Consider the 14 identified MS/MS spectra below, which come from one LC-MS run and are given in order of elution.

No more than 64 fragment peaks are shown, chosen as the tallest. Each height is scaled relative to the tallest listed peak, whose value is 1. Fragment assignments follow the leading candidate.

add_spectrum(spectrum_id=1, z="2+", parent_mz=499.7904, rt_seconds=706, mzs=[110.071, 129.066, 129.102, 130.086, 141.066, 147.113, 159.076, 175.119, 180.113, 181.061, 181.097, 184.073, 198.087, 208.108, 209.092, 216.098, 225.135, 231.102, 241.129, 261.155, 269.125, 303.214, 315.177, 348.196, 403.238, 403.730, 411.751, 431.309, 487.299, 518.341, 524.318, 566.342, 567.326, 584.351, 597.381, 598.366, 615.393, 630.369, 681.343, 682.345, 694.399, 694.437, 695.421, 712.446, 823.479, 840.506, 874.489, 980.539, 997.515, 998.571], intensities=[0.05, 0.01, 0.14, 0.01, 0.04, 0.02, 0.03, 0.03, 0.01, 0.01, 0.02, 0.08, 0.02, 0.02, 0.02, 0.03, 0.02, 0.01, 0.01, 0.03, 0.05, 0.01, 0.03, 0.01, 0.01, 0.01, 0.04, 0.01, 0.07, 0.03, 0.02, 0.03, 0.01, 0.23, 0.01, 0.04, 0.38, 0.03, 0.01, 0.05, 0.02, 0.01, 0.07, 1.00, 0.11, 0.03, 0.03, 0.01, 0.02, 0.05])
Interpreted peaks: 147.113 is y(1); 303.214 is y(2); 431.309 is y(3); 518.341 is y(4); 615.393 is y(5); 712.446 is y(6); 840.506 is y(7); 159.076 is b(2); 129.102 is y(1)-H2O; 130.086 is y(1)-NH3; 597.381 is y(5)-H2O; 598.366 is y(5)-NH3; 694.437 is y(6)-H2O; 695.421 is y(6)-NH3; 823.479 is y(7)-NH3; 411.751 is y(7)-H2O²⁺; 141.066 is b(2)-H2O; 269.125 is b(3)-H2O; 998.571 is precursor; 198.087 is internal SQ-H2O; 216.098 is internal SQ; 566.342 is internal PPSKR
Top candidate: ASQPPSKRK
Match probability: 99%
Explained intensity: 71%; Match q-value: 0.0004; Residues the ladder does not order: A1-S2

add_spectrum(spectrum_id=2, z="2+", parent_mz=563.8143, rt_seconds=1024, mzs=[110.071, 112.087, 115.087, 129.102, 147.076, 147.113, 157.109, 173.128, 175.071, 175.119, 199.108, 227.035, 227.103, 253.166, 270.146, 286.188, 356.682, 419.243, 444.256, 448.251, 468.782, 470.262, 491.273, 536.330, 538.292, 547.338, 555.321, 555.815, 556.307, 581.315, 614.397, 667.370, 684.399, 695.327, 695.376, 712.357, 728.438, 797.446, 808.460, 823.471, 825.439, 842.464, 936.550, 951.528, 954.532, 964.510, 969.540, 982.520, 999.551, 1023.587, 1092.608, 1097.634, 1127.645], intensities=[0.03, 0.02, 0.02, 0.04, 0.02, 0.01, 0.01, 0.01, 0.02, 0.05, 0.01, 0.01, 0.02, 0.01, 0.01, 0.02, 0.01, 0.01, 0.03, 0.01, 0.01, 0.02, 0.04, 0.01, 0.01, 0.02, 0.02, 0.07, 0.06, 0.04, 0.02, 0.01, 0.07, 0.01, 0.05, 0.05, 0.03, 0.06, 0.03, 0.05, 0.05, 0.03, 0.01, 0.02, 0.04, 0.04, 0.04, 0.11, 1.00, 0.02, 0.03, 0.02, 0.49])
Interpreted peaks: 147.113 is y(1); 614.397 is y(5); 728.438 is y(6); 954.532 is y(8); 270.146 is b(3); 129.102 is y(1)-H2O; 286.188 is y(2)-NH3; 112.087 is Imm-R-NH3
Top candidate: ATPENPTIRK
Match probability: 90%
Explained intensity: 6%; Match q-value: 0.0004; Residues the ladder does not order: A1-T2, P6-R9

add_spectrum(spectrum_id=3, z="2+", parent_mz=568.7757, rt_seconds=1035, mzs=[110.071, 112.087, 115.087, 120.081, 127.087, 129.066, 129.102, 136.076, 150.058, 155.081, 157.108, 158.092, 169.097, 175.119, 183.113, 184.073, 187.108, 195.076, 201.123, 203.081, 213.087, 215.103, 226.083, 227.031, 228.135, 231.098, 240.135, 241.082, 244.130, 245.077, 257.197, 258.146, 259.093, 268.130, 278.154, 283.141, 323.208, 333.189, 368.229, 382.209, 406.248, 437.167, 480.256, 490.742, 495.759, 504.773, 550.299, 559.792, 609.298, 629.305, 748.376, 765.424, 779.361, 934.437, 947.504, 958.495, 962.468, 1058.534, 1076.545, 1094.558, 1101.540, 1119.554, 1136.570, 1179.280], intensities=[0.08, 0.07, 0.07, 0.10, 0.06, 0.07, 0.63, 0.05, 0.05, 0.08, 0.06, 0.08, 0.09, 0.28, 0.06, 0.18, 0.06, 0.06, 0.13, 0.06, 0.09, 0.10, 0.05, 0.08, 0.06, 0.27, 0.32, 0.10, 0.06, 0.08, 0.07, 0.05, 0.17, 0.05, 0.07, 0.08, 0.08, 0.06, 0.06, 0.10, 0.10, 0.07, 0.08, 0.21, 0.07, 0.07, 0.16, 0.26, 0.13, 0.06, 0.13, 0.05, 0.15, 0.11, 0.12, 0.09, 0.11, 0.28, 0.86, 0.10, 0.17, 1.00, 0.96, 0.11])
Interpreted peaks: 175.119 is y(1); 333.189 is y(3); 480.256 is y(4); 609.298 is y(5); 157.108 is y(1)-H2O; 158.092 is y(1)-NH3; 748.376 is y(6)-NH3; 226.083 is b(2)-H2O; 112.087 is Imm-R-NH3; 120.081 is Imm-F
Top candidate: ENQREFSAR
Match probability: 90%
Explained intensity: 11%; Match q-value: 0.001; Residues the ladder does not order: E1-R4, S7-A8

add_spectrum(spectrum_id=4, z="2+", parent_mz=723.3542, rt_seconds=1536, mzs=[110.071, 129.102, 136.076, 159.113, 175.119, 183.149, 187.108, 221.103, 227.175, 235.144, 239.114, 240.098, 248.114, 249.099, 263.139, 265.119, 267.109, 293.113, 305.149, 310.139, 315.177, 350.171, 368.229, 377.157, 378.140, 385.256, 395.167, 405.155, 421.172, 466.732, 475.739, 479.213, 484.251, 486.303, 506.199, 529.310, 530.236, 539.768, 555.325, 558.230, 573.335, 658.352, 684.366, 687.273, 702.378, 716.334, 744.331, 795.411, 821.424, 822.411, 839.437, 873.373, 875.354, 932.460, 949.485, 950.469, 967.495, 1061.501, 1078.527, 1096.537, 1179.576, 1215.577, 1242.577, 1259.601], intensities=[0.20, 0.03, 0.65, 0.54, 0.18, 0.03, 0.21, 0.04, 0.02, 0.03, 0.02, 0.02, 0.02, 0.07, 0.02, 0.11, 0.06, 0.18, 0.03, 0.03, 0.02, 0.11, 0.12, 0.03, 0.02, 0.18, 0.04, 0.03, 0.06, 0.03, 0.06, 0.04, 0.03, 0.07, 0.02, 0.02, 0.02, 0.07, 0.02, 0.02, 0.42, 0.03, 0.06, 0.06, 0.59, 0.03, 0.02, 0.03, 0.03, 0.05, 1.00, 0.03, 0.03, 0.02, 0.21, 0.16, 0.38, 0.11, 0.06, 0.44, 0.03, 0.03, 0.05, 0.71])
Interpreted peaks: 175.119 is y(1); 385.256 is y(3); 486.303 is y(4); 573.335 is y(5); 702.378 is y(6); 839.437 is y(7); 967.495 is y(8); 484.251 is y(8)²⁺; 1096.537 is y(9); 1259.601 is y(10); 187.108 is b(2); 350.171 is b(3); 479.213 is b(4); 744.331 is b(6); 873.373 is b(7); 368.229 is y(3)-NH3; 555.325 is y(5)-H2O; 684.366 is y(6)-H2O; 821.424 is y(7)-H2O; 822.411 is y(7)-NH3; 949.485 is y(8)-H2O; 950.469 is y(8)-NH3; 475.739 is y(8)-NH3²⁺; 1078.527 is y(9)-H2O; 539.768 is y(9)-H2O²⁺; 1242.577 is y(10)-NH3; 159.113 is a(2); 716.334 is a(6); 235.144 is internal VY-CO; 239.114 is internal HE-CO; 249.099 is internal HE-H2O; 263.139 is internal VY; 265.119 is internal YE-CO; 267.109 is internal HE; 293.113 is internal YE; 377.157 is internal EQH-H2O; 395.167 is internal EQH; 421.172 is internal YEQ; 558.230 is internal YEQH; 110.071 is Imm-H; 136.076 is Imm-Y
Top candidate: SVYEQHESTPLR
Match probability: 99%
Explained intensity: 91%; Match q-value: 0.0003; Residues the ladder does not order: S1-V2, P10-L11

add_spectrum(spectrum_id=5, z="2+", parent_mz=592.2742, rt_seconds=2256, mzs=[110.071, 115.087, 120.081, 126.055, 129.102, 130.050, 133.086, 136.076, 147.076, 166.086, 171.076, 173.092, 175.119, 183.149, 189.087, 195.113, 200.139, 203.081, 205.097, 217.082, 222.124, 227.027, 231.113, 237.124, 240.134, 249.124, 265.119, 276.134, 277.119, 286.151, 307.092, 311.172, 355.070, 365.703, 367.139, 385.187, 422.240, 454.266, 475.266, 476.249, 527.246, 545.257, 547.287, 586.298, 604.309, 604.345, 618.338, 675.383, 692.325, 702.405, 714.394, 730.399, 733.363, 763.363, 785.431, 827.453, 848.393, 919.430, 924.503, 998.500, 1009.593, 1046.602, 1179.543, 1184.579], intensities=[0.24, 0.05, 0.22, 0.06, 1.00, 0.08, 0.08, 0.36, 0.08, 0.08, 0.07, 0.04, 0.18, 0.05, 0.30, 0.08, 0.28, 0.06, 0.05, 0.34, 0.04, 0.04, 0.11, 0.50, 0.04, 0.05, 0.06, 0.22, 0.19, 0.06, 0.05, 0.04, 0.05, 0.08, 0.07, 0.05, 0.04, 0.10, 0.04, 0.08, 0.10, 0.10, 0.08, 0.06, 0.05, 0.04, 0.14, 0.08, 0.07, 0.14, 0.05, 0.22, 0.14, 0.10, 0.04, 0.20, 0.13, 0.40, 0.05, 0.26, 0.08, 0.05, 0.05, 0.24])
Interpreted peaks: 175.119 is y(1); 618.338 is y(5); 733.363 is y(6); 848.393 is y(7); 919.430 is y(8); 265.119 is b(2); 286.151 is y(2)-NH3; 237.124 is a(2); 136.076 is Imm-Y
Top candidate: TYADDCLVQR
Match probability: 99%
Explained intensity: 23%; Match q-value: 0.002; Residues the ladder does not order: T1-Y2, C6-Q9
Likely co-fragmented peptide: HPREPLPPIQ (2+, m/z 592.33): 147.076 is y(1); 454.266 is y(4); 730.399 is b(6); 827.453 is b(7); 924.503 is b(8); 1046.602 is y(9)

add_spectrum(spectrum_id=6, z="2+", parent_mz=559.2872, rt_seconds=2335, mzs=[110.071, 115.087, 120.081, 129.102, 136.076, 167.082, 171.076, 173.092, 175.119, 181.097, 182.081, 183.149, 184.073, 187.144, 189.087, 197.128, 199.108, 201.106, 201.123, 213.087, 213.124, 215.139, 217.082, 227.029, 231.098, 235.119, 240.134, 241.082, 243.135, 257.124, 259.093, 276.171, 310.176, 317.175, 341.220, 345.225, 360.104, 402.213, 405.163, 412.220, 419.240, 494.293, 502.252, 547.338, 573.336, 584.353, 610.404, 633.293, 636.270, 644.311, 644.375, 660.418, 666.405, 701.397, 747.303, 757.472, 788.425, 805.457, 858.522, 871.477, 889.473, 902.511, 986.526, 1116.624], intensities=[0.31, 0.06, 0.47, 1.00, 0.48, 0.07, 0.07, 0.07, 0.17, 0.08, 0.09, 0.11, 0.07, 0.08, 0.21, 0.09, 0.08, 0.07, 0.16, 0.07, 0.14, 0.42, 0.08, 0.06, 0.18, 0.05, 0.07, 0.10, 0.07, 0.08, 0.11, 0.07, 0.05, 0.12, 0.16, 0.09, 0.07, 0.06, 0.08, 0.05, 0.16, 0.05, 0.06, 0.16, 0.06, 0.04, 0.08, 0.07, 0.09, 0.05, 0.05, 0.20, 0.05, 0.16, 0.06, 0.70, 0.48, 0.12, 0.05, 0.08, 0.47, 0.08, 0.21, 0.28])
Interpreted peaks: 345.225 is y(3); 573.336 is y(5); 644.375 is y(6); 701.397 is y(7); 788.425 is y(8); 889.473 is y(9); 986.526 is y(10); 201.106 is a(2)
Top candidate: MPTSGALDRVA
Match probability: 99%
Explained intensity: 16%; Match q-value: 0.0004; Residues the ladder does not order: L7-D8, R9-A11

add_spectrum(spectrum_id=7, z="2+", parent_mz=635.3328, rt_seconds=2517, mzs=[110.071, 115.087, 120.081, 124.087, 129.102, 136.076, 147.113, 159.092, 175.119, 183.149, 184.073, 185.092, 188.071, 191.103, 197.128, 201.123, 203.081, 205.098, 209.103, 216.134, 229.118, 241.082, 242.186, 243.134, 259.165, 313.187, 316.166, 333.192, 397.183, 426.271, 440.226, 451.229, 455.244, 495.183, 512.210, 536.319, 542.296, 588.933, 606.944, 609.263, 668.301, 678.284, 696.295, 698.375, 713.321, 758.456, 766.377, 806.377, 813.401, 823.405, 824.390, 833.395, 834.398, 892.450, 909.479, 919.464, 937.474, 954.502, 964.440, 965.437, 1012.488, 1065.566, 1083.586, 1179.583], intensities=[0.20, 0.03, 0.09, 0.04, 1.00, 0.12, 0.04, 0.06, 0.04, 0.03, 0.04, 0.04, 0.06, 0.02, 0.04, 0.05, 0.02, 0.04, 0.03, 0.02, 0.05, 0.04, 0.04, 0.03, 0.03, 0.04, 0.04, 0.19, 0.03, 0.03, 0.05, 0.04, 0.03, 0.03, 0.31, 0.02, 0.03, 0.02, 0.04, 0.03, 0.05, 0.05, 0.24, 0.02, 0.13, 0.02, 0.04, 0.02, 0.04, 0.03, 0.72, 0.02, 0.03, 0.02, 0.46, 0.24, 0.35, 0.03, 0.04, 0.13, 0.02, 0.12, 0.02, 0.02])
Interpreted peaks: 205.098 is y(1); 333.192 is y(2); 758.456 is y(6); 241.082 is b(2); 397.183 is b(3); 512.210 is b(4); 609.263 is b(5); 696.295 is b(6); 824.390 is b(7); 937.474 is b(8); 1065.566 is b(9); 316.166 is y(2)-NH3; 495.183 is b(4)-NH3; 678.284 is b(6)-H2O; 806.377 is b(7)-H2O; 919.464 is b(8)-H2O; 668.301 is a(6); 909.479 is a(8); 185.092 is internal PS; 216.134 is internal SK; 242.186 is internal KI; 313.187 is internal PSK; 426.271 is internal PSKI; 159.092 is Imm-W
Top candidate: [Gln->pyro-Glu]-QERDPSKIKW
Match probability: 99%
Explained intensity: 53%; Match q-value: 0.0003; Residues the ladder does not order: Q1-E2

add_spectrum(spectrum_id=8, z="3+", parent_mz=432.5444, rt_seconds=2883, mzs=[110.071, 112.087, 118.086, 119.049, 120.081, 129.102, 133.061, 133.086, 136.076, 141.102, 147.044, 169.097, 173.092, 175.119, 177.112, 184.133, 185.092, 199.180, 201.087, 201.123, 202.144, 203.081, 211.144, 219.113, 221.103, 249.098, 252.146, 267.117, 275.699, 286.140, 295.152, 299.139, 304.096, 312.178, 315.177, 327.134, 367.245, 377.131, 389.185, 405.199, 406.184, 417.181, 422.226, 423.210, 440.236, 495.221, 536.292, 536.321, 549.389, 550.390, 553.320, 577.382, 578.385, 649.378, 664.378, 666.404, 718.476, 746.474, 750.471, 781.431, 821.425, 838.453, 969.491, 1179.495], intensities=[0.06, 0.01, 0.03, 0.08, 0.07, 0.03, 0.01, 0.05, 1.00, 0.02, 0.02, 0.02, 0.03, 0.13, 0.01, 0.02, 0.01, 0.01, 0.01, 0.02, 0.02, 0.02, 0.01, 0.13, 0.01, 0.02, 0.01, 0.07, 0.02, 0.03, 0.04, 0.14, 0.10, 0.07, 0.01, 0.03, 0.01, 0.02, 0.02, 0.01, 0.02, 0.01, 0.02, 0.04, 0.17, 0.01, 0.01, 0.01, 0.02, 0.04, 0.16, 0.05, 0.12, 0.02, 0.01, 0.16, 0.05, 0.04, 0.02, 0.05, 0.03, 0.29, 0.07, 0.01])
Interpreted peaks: 175.119 is y(1); 312.178 is y(2); 440.236 is y(3); 553.320 is y(4); 666.404 is y(5); 781.431 is y(6); 838.453 is y(7); 969.491 is y(8); 327.134 is b(2); 295.152 is y(2)-NH3; 422.226 is y(3)-H2O; 423.210 is y(3)-NH3; 536.292 is y(4)-NH3; 649.378 is y(5)-NH3; 821.425 is y(7)-NH3; 299.139 is a(2); 286.140 is internal GDL; 304.096 is internal MGD; 417.181 is internal MGDL; 110.071 is Imm-H; 112.087 is Imm-R-NH3; 136.076 is Imm-Y
Top candidate: YYMGDLIQHR
Match probability: 99%
Explained intensity: 68%; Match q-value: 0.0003; Residues the ladder does not order: none

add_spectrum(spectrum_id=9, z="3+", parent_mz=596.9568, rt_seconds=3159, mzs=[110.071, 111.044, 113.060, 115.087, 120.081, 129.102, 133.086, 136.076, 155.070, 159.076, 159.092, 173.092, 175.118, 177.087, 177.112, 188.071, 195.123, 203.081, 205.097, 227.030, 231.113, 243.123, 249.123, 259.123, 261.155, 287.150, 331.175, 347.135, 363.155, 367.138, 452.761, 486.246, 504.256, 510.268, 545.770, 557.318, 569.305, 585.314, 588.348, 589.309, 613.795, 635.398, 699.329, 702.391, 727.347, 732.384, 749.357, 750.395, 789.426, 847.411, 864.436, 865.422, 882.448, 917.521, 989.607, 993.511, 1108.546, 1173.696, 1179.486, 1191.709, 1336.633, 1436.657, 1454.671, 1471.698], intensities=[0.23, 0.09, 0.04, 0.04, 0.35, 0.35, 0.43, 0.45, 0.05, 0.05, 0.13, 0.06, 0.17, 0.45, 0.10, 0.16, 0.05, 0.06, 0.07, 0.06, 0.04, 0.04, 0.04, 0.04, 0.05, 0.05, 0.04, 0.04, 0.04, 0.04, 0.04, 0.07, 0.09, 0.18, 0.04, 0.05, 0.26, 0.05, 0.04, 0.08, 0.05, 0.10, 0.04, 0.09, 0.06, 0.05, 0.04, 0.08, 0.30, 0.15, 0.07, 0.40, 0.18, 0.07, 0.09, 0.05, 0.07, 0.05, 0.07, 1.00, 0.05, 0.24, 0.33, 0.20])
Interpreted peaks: 177.087 is y(2); 504.256 is b(4); 750.395 is b(6); 865.422 is b(7); 993.511 is b(8); 1108.546 is b(9); 1336.633 is b(12); 159.076 is y(2)-H2O; 486.246 is b(4)-H2O; 585.314 is b(5)-H2O; 732.384 is b(6)-H2O; 847.411 is b(7)-H2O; 545.770 is b(9)-H2O²⁺; 173.092 is a(2); 120.081 is Imm-F; 136.076 is Imm-Y
Top candidate: EAFRVFDKDGNGYISA
Match probability: 90%
Explained intensity: 29%; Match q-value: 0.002; Residues the ladder does not order: E1-R4, V5-F6, G10-G12, Y13-I14, S15-A16

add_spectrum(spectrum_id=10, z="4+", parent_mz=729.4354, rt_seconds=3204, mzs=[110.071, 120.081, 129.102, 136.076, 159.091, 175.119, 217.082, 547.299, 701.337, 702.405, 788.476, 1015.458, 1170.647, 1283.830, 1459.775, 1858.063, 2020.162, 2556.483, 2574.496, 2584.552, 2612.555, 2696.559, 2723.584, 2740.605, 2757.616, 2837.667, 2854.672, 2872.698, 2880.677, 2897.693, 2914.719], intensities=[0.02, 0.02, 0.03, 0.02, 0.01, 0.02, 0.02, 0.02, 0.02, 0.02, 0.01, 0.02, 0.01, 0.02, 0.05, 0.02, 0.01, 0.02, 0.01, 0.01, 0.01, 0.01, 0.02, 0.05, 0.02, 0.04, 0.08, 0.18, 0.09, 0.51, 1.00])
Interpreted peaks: 175.119 is y(1); 547.299 is y(4); 788.476 is y(6); 1283.830 is y(10); 2020.162 is y(16); 2574.496 is y(20); 1858.063 is b(15); 2612.555 is b(21); 2740.605 is b(22); 2556.483 is y(20)-H2O; 2723.584 is b(22)-NH3; 2584.552 is a(21); 2914.719 is precursor; 120.081 is Imm-F; 136.076 is Imm-Y
Top candidate: ALREIRRYQKSTELLIRKLPFQR
Match probability: 90%
Explained intensity: 53%; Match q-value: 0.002; Residues the ladder does not order: A1-R3, E4-R7, Y8-E13, I16-R17, K18-L19, P20-F21

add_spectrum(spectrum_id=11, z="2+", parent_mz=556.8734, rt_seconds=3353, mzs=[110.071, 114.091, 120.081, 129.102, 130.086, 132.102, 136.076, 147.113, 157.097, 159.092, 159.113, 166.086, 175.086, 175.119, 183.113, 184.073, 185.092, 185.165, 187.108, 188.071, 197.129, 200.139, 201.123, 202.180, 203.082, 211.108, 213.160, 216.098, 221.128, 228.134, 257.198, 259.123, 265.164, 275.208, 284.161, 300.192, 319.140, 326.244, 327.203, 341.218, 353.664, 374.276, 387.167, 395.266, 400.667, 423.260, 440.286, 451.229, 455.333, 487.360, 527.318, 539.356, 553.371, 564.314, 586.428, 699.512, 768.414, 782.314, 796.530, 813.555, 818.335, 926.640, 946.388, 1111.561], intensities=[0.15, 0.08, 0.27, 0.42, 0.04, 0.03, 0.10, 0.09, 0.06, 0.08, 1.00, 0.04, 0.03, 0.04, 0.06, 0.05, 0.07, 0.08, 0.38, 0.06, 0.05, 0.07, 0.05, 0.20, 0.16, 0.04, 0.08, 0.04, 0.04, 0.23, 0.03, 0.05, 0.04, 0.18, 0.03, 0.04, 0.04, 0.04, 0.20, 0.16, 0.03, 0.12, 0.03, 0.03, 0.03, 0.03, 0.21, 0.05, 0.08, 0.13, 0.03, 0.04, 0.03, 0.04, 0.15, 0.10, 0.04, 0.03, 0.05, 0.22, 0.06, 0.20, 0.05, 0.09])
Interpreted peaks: 147.113 is y(1); 275.208 is y(2); 374.276 is y(3); 487.360 is y(4); 586.428 is y(5); 699.512 is y(6); 813.555 is y(7); 926.640 is y(8); 187.108 is b(2); 300.192 is b(3); 527.318 is b(5); 129.102 is y(1)-H2O; 130.086 is y(1)-NH3; 257.198 is y(2)-H2O; 796.530 is y(7)-NH3; 159.113 is a(2); 185.165 is internal VL-CO; 200.139 is internal LN-CO; 213.160 is internal VL; 228.134 is internal LN; 326.244 is internal LVI; 327.203 is internal VLN; 341.218 is internal LNL; 440.286 is internal VLNL
Top candidate: SVLNLVIVKK
Match probability: 99%
Explained intensity: 63%; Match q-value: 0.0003; Residues the ladder does not order: S1-V2

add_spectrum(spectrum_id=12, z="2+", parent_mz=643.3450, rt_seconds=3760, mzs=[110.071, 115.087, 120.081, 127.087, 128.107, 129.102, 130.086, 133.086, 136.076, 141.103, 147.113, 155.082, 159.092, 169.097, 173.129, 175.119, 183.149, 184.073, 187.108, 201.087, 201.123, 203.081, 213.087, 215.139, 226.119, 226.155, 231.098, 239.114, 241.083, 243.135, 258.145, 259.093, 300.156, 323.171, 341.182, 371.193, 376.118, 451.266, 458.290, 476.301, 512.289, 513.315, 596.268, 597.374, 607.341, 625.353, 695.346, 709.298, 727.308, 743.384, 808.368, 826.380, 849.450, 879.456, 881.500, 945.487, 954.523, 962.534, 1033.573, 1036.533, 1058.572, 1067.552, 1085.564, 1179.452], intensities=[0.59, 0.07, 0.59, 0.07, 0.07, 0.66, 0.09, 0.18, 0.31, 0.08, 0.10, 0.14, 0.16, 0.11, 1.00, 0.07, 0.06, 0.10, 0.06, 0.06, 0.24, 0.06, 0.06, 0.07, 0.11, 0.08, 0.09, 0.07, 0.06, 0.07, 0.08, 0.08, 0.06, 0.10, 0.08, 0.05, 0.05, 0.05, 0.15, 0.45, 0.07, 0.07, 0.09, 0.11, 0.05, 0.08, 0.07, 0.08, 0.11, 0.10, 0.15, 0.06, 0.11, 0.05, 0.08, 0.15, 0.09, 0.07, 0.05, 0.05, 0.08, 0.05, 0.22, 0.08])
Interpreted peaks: 147.113 is y(1); 597.374 is y(5); 954.523 is y(8); 1085.564 is y(9); 201.123 is b(2); 826.380 is b(7); 129.102 is y(1)-H2O; 130.086 is y(1)-NH3; 1067.552 is y(9)-H2O; 808.368 is b(7)-H2O; 173.129 is a(2); 376.118 is internal MDE; 451.266 is internal IHTV; 110.071 is Imm-H
Top candidate: TVMDEIHTVLK
Match probability: 99%
Explained intensity: 40%; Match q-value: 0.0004; Residues the ladder does not order: T1-V2, D4-I6, T8-L10

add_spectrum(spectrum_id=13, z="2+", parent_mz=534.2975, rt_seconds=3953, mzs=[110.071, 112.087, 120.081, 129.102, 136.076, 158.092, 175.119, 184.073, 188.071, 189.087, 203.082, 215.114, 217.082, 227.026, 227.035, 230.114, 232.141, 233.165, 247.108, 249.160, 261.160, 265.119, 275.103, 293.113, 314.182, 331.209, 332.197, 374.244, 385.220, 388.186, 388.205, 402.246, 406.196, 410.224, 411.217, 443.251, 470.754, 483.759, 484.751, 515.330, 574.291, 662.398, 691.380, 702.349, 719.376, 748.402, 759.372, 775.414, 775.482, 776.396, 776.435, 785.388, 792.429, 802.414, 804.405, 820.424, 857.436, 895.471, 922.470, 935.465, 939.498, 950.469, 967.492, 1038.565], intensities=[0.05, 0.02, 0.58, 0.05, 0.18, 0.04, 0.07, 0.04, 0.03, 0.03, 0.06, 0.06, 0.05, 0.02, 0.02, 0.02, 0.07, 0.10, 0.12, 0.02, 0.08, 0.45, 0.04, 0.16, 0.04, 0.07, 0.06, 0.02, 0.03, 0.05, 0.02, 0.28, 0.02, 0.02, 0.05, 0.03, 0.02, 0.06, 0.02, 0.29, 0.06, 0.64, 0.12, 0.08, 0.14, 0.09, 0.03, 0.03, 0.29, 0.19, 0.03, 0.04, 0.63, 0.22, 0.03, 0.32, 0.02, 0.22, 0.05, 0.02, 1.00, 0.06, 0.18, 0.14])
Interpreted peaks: 175.119 is y(1); 232.141 is y(2); 331.209 is y(3); 402.246 is y(4); 515.330 is y(5); 662.398 is y(6); 775.482 is y(7); 293.113 is b(2); 406.196 is b(3); 158.092 is y(1)-NH3; 215.114 is y(2)-NH3; 314.182 is y(3)-NH3; 385.220 is y(4)-NH3; 275.103 is b(2)-H2O; 388.186 is b(3)-H2O; 719.376 is b(6)-H2O; 265.119 is a(2); 233.165 is internal IF-CO; 261.160 is internal IF; 332.197 is internal FLA; 374.244 is internal IFL; 112.087 is Imm-R-NH3; 120.081 is Imm-F; 136.076 is Imm-Y
Top candidate: EYIFLAVGR
Match probability: 99%
Explained intensity: 47%; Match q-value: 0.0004; Residues the ladder does not order: E1-Y2

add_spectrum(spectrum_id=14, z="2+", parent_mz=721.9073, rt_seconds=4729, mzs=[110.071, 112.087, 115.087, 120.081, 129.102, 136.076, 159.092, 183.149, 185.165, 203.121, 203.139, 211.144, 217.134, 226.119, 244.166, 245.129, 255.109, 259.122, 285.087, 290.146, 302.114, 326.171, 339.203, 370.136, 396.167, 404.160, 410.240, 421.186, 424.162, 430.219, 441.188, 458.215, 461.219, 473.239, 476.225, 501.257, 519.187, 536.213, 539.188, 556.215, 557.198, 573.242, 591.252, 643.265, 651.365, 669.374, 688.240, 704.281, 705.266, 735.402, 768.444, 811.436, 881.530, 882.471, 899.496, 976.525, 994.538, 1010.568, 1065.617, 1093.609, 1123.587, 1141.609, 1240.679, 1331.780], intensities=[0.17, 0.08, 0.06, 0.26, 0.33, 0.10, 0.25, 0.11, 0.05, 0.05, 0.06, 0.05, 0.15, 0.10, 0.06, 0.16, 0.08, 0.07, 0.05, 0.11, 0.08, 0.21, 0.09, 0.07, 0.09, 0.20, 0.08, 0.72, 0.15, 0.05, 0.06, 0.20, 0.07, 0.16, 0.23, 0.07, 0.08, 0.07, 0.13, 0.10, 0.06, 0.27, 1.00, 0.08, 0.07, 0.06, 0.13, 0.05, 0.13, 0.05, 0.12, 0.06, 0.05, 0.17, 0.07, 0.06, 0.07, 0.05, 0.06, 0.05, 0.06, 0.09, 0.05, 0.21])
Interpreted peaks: 203.139 is y(2); 245.129 is b(2); 473.239 is b(4); 811.436 is b(7); 882.471 is b(8); 1010.568 is b(9); 1141.609 is b(10); 1240.679 is b(11); 217.134 is a(2); 120.081 is Imm-F
Top candidate: FPLDPQLAKMVIA
Match probability: 99%
Explained intensity: 15%; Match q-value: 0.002; Residues the ladder does not order: F1-P2, L3-D4, P5-L7, I12-A13

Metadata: Taxon: Homo sapiens. Sample conditions: material: lung tumor tissue; clinical group: non-small cell lung carcinoma; extract: MHC class I immunoprecipitation (W6/32), eluted peptides. Digestion enzyme: none used. Data were collected on orbitrap.